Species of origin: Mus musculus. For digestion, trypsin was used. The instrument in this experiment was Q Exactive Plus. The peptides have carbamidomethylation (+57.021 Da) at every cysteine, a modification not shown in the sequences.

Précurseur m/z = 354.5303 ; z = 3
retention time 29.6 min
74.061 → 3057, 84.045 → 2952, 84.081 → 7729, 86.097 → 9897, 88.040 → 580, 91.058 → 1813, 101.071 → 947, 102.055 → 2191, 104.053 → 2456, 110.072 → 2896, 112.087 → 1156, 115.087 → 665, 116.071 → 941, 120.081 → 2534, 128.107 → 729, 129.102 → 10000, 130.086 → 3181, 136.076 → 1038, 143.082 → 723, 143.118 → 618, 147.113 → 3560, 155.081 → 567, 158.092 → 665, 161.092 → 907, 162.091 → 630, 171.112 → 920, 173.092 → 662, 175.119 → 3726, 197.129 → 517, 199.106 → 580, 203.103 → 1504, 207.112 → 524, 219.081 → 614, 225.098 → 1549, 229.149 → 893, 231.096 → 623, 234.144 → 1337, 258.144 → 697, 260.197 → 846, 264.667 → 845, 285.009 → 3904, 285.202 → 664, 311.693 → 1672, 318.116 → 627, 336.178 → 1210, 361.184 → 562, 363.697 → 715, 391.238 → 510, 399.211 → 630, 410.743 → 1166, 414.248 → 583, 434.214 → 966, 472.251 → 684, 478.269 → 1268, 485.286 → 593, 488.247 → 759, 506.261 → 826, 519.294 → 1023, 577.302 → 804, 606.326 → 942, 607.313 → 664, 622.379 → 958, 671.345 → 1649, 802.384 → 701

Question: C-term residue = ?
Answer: Lysine (K)

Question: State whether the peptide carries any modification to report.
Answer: No.

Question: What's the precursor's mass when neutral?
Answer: In daltons, 1060.569, from (m/z − 1.00728) × 3.

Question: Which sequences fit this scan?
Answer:
1. RKEAADMLK (very high, 99%)

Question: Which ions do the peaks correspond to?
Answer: 147.113 -> y1 | 74.061 -> y1(2+) | 260.197 -> y2 | 391.238 -> y3 | 506.261 -> y4 | 577.302 -> y5 | 285.202 -> b2 | 414.248 -> b3 | 485.286 -> b4 | 671.345 -> b6 | 336.178 -> b6(2+) | 802.384 -> b7 | 129.102 -> y1-H2O | 130.086 -> y1-NH3 | 488.247 -> y4-H2O | 234.144 -> b4-H2O(2+) | 84.045 -> immonium E-H2O | 84.081 -> immonium K-NH3 | 86.097 -> immonium L/I | 88.040 -> immonium D | 102.055 -> immonium E | 104.053 -> immonium M | 112.087 -> immonium R-NH3

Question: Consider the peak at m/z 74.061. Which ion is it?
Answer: The peak at m/z 74.061 is the ion y1(2+), which here means the last residue (K), charge 2+.